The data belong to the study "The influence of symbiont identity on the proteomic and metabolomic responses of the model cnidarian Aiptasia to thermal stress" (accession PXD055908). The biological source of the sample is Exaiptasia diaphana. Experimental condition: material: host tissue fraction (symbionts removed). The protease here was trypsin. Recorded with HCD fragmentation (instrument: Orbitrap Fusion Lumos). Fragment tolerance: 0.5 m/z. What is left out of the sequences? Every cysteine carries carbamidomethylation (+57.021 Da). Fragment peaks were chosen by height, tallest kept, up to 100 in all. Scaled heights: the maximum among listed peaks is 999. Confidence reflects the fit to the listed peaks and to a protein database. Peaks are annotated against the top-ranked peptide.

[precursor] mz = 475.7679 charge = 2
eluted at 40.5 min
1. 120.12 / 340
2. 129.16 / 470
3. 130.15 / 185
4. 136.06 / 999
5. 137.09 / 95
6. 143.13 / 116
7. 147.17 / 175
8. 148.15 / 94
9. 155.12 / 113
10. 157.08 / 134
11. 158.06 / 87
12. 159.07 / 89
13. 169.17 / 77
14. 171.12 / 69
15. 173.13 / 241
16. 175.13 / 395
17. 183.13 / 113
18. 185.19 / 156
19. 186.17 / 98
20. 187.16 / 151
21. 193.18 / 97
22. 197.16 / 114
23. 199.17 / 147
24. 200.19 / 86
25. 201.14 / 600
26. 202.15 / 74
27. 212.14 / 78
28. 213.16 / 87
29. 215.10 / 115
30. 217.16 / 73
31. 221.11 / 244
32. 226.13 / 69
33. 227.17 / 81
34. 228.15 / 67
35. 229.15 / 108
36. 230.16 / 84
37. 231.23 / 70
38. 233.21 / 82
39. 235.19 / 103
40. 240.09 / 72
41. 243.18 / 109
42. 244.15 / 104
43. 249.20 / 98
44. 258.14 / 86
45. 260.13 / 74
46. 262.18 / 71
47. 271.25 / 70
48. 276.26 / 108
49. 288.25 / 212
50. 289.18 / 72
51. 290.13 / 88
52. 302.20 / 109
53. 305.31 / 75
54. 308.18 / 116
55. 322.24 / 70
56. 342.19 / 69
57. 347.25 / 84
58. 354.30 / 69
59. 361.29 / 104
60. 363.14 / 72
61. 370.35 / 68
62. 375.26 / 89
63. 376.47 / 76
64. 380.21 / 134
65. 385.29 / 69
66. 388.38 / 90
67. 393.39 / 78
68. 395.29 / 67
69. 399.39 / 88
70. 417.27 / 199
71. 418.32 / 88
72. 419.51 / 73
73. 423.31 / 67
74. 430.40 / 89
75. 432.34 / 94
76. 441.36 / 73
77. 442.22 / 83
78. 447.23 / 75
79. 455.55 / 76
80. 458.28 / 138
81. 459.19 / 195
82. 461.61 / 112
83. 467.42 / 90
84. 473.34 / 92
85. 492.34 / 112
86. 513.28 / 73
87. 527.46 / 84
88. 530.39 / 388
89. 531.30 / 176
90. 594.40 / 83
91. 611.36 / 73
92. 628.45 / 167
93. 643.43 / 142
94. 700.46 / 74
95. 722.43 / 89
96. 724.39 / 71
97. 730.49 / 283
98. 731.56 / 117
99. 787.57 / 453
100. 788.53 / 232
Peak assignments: 175.13 y1 +R; 288.25 y2 +I; 417.27 y3 +E; 530.39 y4 +L; 643.43 y5 +I; 322.24 y5^2+; 730.49 y6 +S; 787.57 y7 +G; 221.11 b2 +YG; 308.18 b3 +S; 271.25 y2-NH3; 513.28 y4-NH3; 290.13 b3-H2O; 193.18 a2; 531.30 y4 iso1; 731.56 y6 iso1; 788.53 y7 iso1
Interpretation: YGSILEIR
Estimated confidence: confident
Elemental formula: C43H71N11O13 | Calculated monoisotopic mass: 949.5233 Da | Mass error: -2.1 ppm | Bond coverage: 7 of 7 | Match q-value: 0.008 | Protein: Ras GTPase-activating protein-binding protein 2 (A0A913XIW7) | Protein's organism: Exaiptasia diaphana | Neutral mass: 949.521 Da | Order not fixed by the main ion series: none